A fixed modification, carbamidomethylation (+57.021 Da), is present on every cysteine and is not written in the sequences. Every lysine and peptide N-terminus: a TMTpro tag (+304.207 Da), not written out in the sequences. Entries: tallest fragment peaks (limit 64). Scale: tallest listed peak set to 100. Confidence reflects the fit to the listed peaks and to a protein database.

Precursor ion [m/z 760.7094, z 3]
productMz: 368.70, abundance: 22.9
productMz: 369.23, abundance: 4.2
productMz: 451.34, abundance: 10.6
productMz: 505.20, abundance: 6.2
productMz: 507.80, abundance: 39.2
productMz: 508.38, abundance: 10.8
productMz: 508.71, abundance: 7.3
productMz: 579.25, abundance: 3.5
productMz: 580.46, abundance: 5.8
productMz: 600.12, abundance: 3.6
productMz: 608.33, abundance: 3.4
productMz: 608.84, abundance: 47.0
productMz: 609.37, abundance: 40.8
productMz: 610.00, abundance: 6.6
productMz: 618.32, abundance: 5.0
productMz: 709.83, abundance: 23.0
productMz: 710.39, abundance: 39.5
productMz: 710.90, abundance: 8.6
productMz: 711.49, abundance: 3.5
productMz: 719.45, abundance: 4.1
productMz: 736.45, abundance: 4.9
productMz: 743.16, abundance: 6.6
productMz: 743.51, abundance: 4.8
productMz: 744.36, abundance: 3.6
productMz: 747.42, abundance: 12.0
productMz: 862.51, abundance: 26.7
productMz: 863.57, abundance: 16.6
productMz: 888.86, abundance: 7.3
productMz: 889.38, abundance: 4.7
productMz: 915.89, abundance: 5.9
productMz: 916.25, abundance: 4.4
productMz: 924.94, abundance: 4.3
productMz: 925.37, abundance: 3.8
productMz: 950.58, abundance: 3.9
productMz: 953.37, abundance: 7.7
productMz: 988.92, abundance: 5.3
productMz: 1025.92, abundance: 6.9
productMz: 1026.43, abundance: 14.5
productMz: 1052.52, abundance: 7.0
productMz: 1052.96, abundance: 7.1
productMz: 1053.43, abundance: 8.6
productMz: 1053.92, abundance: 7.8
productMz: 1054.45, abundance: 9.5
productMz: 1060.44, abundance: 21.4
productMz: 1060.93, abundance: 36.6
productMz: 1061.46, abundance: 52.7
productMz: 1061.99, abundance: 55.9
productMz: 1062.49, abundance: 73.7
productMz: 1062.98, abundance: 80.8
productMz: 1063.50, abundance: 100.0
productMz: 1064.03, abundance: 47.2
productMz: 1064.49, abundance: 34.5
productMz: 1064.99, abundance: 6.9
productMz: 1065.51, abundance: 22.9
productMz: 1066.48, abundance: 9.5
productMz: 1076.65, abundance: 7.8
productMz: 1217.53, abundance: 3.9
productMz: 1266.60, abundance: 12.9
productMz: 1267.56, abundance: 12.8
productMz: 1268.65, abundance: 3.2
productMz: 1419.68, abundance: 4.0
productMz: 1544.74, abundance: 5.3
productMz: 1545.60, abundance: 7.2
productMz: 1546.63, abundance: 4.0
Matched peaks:
451.34: y(1)
580.46: y(2)
736.45: y(3)
368.70: y(3)(2+)
507.80: y(5)(2+)
608.84: y(7)(2+)
709.83: y(9)(2+)
505.20: b(2)
618.32: b(3)
747.42: b(4)
862.51: b(5)
1266.60: b(9)
1544.74: b(11)
863.57: b(5) 13C
1267.56: b(9) 13C
Top hit: AEIEN[Deamidated]SDSDYDREK
Confidence: 98%
Next best: none close
Mods: deamidation on N5; Calculated monoisotopic mass: 2279.1050 Da; Precursor error: +0.6 ppm; Bond coverage: 9 of 13; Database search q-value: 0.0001; Neutral mass: 2279.106 Da; Residues whose order the peaks leave open: A1-E2, S6-D7, S8-D9, Y10-D11

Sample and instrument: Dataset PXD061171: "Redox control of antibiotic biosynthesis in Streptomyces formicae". The sample analysed here came from Streptomyces formicae. Conditions of this sample: material: whole-cell biomass; medium: SFM agar; time: 5 days growth. Protein cleavage by trypsin. The instrument in this experiment was Orbitrap Eclipse; ions were fragmented by CID. MS2 resolution: low (0.5 m/z tolerance).